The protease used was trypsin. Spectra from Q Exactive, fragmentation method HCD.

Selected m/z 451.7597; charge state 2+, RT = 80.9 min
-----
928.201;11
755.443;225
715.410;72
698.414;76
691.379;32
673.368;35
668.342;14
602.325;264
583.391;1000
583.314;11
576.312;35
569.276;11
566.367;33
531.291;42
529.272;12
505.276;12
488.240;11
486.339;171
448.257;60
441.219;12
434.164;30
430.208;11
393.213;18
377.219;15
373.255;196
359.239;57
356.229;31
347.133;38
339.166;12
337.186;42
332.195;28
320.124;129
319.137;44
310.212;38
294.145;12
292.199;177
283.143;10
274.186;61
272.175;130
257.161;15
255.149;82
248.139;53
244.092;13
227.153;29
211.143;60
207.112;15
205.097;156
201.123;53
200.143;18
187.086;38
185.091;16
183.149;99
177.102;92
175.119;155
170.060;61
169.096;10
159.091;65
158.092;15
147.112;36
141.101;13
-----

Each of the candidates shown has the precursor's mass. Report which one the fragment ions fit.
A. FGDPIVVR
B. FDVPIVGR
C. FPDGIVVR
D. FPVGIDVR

Candidate A. Matched b and y ions stand at 10 for A, 2 for B, 5 for C and 3 for D.

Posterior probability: 0.99
Assignments:
mz,ion
158.092,y1-NH3+
175.119,y1+
177.102,a2+
183.149,int PI-CO
187.086,b2-H2O+
205.097,b2+
211.143,int PI
257.161,y2-NH3+
274.186,y2+
292.199,y5++
310.212,int PIV
320.124,b3+
356.229,y3-NH3+
373.255,y3+
486.339,y4+
566.367,y5-NH3+
583.391,y5+
698.414,y6+
755.443,y7+